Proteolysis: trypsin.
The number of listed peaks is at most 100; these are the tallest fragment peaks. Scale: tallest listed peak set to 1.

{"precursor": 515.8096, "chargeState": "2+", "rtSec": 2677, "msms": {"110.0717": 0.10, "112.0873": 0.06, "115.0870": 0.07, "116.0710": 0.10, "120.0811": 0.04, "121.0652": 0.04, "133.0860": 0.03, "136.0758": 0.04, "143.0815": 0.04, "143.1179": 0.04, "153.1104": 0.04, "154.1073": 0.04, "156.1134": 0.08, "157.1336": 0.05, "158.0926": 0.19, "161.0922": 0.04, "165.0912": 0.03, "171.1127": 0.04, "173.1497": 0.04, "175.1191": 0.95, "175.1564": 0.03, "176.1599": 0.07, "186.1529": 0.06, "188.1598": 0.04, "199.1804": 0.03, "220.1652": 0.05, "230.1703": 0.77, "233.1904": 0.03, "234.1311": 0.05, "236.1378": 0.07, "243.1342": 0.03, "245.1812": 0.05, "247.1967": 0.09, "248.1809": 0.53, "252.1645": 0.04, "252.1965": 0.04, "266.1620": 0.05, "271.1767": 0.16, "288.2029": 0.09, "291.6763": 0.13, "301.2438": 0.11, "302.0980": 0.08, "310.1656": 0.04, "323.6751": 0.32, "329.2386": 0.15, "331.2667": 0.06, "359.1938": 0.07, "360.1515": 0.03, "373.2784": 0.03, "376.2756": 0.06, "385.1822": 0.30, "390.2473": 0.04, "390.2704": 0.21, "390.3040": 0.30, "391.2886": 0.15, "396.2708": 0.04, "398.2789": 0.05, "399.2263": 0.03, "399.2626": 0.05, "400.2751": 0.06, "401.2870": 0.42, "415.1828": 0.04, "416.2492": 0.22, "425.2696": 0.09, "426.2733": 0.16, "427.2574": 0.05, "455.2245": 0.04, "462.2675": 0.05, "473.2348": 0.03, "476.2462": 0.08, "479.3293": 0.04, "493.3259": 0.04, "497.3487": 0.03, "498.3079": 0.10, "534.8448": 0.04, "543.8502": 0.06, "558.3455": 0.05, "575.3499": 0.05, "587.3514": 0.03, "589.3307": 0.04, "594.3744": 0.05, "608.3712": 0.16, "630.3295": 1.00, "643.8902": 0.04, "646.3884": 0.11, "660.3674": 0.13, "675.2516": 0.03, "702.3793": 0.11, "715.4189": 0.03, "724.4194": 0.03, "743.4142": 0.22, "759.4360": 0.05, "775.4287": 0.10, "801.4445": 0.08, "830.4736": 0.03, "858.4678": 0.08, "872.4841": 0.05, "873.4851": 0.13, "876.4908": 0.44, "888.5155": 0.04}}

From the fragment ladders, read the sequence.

Neutral mass 1029.605 Da (precursor m/z 515.8096, 2+).

y-ion ladder, read starting at the C-terminus, from H2O plus a proton (19.018):
y1 175.1191: +156.1013 = R
y2 288.2029: +113.0838 = L/I
y3 401.2870: +113.0841 = L/I
y ion 702.3793: +301.0923 = tentatively D + W, order unknown
Spacing between the final y ion and MH+: 328.23 = V with the terminal +229.16

From a start of one proton (1.007), the b ions read from the N-terminal end:
b1 329.2386: +328.2313 = V with the terminal +229.16
b2 400.2751: +71.0365 = A
b4 630.3295: +230.0544 = perhaps D + D
b5 743.4142: +113.0847 = L/I
Subtract the last b ion from the whole peptide (MH+, less water): 269.19 = tentatively L/I + R, order unknown

Putting the steps together: [TMT6plex]-VA<gap 230.0544>LLR. This is not a full sequence. Any L could be I.

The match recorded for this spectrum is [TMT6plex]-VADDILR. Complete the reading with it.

230.0544 Da is DD, whose residues add up to 230.054.
Total: 1029.602 Da calculated, 1029.605 Da from the precursor.

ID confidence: strong
Peaks accounted for: y1 175.1191, y2 288.2029, y3 401.2870, y6 702.3793, b1 329.2386, b2 400.2751, b4 630.3295, b5 743.4142, y1-17 158.0926, y2-17 271.1767, y4-18 498.3079, a1 301.2438, a5 715.4189, internal ADD 302.0980, internal ADDI 415.1828, imm(R-17) 112.0873, tag ion 230.1703